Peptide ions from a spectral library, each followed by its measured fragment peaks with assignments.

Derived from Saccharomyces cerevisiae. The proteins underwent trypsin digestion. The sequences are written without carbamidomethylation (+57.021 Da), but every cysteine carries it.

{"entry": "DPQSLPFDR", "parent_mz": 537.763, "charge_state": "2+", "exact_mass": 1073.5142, "ms2": [[196.0607,2],[217.0982,3],[277.1513,3],[313.1503,3,"a3"],[337.1209,2],[358.1493,3],[375.1344,3],[377.1813,4],[379.6596,2],[385.2575,3],[389.0913,2],[392.1504,4],[400.1784,3,"a4"],[408.2198,3],[410.1653,21,"b4-H2O"],[418.2078,5],[422.7168,7,"y7-H2O 2+"],[422.7379,4],[426.2354,5,"internal-PQSL"],[428.1762,25,"b4"],[437.2050,3],[444.2520,4],[458.2498,4],[464.7641,3],[471.7416,6,"y8-NH3 2+"],[474.2290,3],[480.2495,26,"y8 2+"],[488.2531,2],[490.2372,5],[495.2484,4],[503.2918,4],[513.2602,3],[513.3165,11],[514.7629,2],[517.2387,10,"y4-NH3"],[520.2435,5],[523.2491,13,"b5-H2O"],[528.7607,7,"p-H2O 2+"],[529.2476,5,"p-NH3 2+"],[534.2661,100,"y4"],[616.3786,3],[626.4023,2],[627.3972,4],[647.3237,3],[647.3506,27,"y5"],[683.4186,15],[689.3749,7],[716.3689,7,"y6-H2O"],[721.3836,2],[730.3954,2],[734.3830,64,"y6"],[762.3661,4],[798.4479,33],[802.4563,3],[818.4467,7],[828.4481,6],[844.4142,19],[862.4331,21,"y7"],[875.4459,3],[926.5055,3],[942.4749,5],[960.5067,6],[961.5071,17],[1074.5248,46,"p"]]}
How sure: 0.99

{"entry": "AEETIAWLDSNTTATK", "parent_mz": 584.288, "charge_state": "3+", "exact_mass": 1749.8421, "ms2": [[231.0978,8,"internal-ET"],[244.1633,5],[326.1748,6],[330.1321,4,"b3"],[331.1292,4],[344.1801,5,"internal-ETI"],[360.1414,5,"internal-EET"],[363.6883,5],[387.1901,5],[397.2072,9],[402.2329,6,"y4-H2O"],[413.1672,13,"b4-H2O"],[415.2213,5],[420.2416,6,"y4"],[431.1775,16,"b4"],[442.2369,4],[454.2413,6],[468.2480,5],[472.2363,6],[476.2448,11],[484.2019,11],[486.2229,5],[498.2596,8],[499.2370,5],[501.2278,4],[502.2265,5,"internal-WLDS"],[506.2057,5],[513.9122,7],[519.1832,5],[521.2955,12,"y5"],[526.2494,17,"b5-H2O"],[534.0199,4],[544.2601,10,"b5"],[554.2234,7],[555.2905,6],[559.2658,12],[572.2371,4],[587.2479,4],[587.3033,5,"a6"],[595.2948,4,"y11-H2O 2+"],[597.2856,19,"b6-H2O"],[615.2775,9],[615.2975,61,"b6"],[635.3322,21,"y6"],[667.2900,8],[670.2849,9],[672.3138,7],[673.2743,5],[684.3168,7],[689.2960,6],[700.3158,5],[714.3802,5],[722.3637,53,"y7"],[783.3662,12,"b7-H2O"],[801.3732,27,"b7"],[819.3751,22,"y8-H2O"],[820.3655,14,"y8-NH3"],[837.3929,100,"y8"],[932.4680,20,"y9-H2O"],[950.4761,28,"y9"],[1136.5563,14,"y10"],[1437.7180,11],[1535.7070,13],[1677.8065,6]]}
How sure: 0.99